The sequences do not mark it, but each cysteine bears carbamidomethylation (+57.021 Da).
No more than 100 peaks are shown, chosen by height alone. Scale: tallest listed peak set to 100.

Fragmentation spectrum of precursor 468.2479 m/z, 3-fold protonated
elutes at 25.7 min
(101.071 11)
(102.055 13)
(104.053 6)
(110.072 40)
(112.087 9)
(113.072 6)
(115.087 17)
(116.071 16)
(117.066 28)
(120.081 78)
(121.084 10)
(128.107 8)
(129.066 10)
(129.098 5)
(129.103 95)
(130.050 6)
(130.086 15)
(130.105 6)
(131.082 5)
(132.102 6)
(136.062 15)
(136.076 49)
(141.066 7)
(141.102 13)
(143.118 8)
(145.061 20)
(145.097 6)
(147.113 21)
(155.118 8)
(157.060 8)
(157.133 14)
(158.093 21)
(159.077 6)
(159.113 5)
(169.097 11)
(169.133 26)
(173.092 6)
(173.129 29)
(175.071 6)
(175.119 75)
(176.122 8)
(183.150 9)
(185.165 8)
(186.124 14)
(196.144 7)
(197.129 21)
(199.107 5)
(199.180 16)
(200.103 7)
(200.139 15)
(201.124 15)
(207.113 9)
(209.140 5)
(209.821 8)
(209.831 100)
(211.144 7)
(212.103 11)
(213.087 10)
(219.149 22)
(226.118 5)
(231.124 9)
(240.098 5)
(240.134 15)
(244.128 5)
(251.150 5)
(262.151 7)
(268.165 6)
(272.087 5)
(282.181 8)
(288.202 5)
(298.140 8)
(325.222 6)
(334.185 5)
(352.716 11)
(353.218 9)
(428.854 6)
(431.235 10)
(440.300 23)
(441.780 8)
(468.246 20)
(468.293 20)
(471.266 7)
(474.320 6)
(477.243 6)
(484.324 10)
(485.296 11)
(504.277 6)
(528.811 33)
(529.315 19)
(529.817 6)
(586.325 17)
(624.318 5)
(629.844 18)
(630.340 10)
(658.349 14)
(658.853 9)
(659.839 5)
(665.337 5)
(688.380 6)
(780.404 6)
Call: SGSDSSLREPVLR [firm]
PTMs: none; Formula: C57H99N19O22; Monoisotopic mass: 1401.7212 Da; Precursor error: +0.5 ppm; Explained intensity: 25%; Order not shown by the fragments: L7-E9, P10-V11
Annotation: 175.119 = y1; 288.202 = y2; 484.324 = y4; 441.780 = y7(2+); 485.296 = y8(2+); 528.811 = y9(2+); 586.325 = y10(2+); 629.844 = y11(2+); 658.349 = y12(2+); 145.061 = b2; 158.093 = y1-17; 117.066 = a2; 468.246 = parent(3+); 102.055 = imm. E; 112.087 = imm. R-17; 176.122 = y1 13C; 529.315 = y9(2+) 13C; 529.817 = y9(2+) 13C2; 630.340 = y11(2+) 13C; 658.853 = y12(2+) 13C

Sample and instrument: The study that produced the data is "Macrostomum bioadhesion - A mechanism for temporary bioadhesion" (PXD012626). Sample source (organism): Macrostomum lignano. Cleaved with trypsin. Instrument: Q Exactive; fragmentation: HCD.